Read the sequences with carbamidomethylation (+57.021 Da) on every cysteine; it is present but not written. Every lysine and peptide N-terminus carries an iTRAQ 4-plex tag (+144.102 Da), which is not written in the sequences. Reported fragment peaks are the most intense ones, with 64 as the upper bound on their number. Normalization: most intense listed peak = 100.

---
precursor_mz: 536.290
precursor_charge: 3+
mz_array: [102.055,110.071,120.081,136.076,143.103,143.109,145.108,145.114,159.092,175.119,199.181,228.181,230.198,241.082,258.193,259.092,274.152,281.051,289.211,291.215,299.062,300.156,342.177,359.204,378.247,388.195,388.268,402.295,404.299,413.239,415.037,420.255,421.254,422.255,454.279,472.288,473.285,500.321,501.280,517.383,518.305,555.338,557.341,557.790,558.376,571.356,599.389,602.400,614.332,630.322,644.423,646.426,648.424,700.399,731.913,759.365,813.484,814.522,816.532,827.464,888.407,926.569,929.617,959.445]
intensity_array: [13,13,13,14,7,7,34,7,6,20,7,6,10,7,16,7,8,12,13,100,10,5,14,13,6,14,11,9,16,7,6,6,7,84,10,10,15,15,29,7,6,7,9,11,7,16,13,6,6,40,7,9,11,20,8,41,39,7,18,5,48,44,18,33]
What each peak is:
mz,ion
291.215,y1 +K
422.255,y2 +M
648.424,y4 +II
274.152,b1 +E
388.195,b2 +N
501.280,b3 +L
630.322,b4 +E
759.365,b5 +E
888.407,b6 +E
959.445,b7 +A
473.285,a3
241.082,int EE-H2O
259.092,int EE
102.055,imm. E
145.108,intact tag
Proposed sequence: ENLEEEAIIMK, firm
Mods: only the fixed ones | Chemical formula: C64[13C]6H119N15[15N]2O23S | Calculated monoisotopic mass: 1605.8527 Da | Intensity explained: 47% | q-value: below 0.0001

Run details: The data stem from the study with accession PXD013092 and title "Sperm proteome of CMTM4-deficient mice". This one is from Mus musculus. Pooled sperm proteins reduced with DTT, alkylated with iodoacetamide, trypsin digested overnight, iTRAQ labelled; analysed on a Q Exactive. Sample conditions: material: sperm; itraq mix: Cmtm4 knockout and wild type. Protease used: trypsin. The mass spectrometer used for acquisition was Q Exactive.